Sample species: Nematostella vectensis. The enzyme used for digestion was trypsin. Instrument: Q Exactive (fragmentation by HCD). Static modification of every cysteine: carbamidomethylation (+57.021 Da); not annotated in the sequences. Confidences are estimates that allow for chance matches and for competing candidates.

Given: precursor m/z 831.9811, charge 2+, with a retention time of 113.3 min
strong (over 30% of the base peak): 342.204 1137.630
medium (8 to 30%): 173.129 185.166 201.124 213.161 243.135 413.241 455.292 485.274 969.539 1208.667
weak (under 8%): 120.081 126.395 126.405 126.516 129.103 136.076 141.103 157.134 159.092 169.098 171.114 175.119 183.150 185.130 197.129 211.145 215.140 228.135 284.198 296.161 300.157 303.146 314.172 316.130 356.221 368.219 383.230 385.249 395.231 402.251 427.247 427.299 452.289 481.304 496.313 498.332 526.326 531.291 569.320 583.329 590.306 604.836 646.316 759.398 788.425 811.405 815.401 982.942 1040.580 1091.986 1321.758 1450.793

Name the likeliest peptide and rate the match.
VIEIAPAPLLDENIR - confident

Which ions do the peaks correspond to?
175.12 y1 +R
402.25 y3 +NI
531.29 y4 +E
646.32 y5 +D
759.40 y6 +L
969.54 y8 +PL
485.27 y8++
1040.58 y9 +A
1137.63 y10 +P
569.32 y10++
1208.67 y11 +A
604.84 y11++
1321.76 y12 +I
1450.79 y13 +E
213.16 b2 +VI
342.20 b3 +E
455.29 b4 +I
526.33 b5 +A
185.17 a2
498.33 a5
141.10 int(AP-CO)
157.13 int(IA-CO)
169.10 int(AP)
183.15 int(PL-CO)
185.13 int(IA)
211.15 int(PL)
215.14 int(IE-CO)
228.14 int(NI)
243.14 int(IE)
296.16 int(EIA-H2O)
314.17 int(EIA)
356.22 int(IEI)

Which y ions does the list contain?
y1, y3, y4, y5, y6, y8, y9, y10, y11, y12 and y13.

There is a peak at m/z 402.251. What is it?
The peak at m/z 402.251 is the ion y3, which here means the last 3 residues (NIR), charge 1+.

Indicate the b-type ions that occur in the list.
b2, b3, b4 and b5.

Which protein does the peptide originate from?
Pyruvate carboxylase (NEMVEDRAFT_v1g159334, A7RIZ0), residues 234 to 248.